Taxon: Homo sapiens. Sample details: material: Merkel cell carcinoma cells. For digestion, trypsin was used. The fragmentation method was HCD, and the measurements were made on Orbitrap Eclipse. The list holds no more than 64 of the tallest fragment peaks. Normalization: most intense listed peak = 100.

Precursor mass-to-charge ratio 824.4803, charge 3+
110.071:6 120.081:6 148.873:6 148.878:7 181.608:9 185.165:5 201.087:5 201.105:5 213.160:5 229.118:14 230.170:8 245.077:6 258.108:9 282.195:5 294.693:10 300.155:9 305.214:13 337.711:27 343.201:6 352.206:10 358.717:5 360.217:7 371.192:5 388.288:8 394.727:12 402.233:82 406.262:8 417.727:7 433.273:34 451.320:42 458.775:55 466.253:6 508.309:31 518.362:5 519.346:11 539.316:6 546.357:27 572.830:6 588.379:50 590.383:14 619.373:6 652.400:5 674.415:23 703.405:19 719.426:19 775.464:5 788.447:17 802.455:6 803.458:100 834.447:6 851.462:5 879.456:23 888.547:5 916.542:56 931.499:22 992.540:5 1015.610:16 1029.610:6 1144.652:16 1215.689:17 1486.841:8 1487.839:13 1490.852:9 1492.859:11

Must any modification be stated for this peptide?
Yes, as follows: a TMTpro tag on the N-terminus, deamidation on N14 and a TMTpro tag on K16.

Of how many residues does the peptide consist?
Peptide length = 16 residues.

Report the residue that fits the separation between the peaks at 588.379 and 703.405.
Peak-to-peak difference 115.026; matches asparagine (N) with deamidation, residue mass 115.027.

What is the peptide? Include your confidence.
[+304.2071]-QIQELVEAIVLPMN[+0.9840]HK[+304.2071] [0.99]

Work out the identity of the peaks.
451.320 [y1], 588.379 [y2], 294.693 [y2++], 703.405 [y3], 352.206 [y3++], 834.447 [y4], 417.727 [y4++], 931.499 [y5], 466.253 [y5++], 433.273 [b1], 546.357 [b2], 674.415 [b3], 803.458 [b4], 916.542 [b5], 1015.610 [b6], 1144.652 [b7], 1215.689 [b8], 518.362 [a2], 775.464 [a4], 888.547 [a5], 185.165 [internal LV-CO], 201.087 [internal EA], 213.160 [internal LV], 229.118 [internal VE], 258.108 [internal QE], 300.155 [internal VEA], 371.192 [internal IQE], 110.071 [immonium H], 305.214 [whole tag]

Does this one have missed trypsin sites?
No site was missed.

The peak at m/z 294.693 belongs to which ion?
The peak at m/z 294.693 is y2++: the last 2 residues (HK), charge 2+.

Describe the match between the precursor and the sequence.
The error is +3.1 ppm relative to the theoretical m/z of 824.4778.